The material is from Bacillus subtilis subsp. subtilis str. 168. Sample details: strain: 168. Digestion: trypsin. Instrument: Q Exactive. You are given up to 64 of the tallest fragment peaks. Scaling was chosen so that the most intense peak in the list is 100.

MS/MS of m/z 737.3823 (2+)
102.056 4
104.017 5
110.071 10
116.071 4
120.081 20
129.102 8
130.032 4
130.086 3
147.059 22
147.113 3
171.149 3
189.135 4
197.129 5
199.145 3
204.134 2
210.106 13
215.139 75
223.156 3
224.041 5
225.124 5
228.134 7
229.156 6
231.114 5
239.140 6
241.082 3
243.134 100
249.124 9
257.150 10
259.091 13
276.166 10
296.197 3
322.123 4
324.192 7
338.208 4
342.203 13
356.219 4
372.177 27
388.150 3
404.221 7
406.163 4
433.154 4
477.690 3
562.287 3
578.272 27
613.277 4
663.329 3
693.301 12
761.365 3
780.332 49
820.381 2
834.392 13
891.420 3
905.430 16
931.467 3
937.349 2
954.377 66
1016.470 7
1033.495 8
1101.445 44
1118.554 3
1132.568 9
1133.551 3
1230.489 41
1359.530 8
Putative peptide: unassigned